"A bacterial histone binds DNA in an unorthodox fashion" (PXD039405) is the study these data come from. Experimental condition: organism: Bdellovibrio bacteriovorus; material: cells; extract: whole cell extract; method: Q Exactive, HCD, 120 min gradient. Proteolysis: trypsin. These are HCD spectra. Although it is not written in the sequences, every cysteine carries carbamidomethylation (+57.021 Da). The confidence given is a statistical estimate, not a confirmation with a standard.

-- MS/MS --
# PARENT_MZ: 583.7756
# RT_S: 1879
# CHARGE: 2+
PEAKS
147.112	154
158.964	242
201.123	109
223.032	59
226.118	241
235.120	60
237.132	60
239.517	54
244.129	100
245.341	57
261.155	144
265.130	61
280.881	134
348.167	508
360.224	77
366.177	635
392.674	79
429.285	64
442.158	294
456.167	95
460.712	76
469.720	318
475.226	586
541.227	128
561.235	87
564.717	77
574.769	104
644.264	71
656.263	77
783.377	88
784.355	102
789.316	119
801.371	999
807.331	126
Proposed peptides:
- DIHPNDDVNK	more likely than not, 65%
- EVHPNDDVNK	less likely, 20%
- something unlisted	less likely, 15%
More than one peptide fits the precursor and some of the fragments.
Precursor neutral mass: 1165.537 Da
Annotation, taking the likeliest candidate:
801.37 y7
366.18 b3
348.17 b3-H2O
469.72 y8(2+)
442.16 internal-PNDD
147.11 y1
261.16 y2
541.23 internal-PNDDV
807.33 b7
789.32 b7-H2O
201.12 a2
574.77 parent-H2O(2+)
784.36 y7-NH3
244.13 y2-NH3
783.38 y7-H2O
392.67 y7-NH3(2+)
360.22 y3
460.71 y8-H2O(2+)
235.12 internal-HP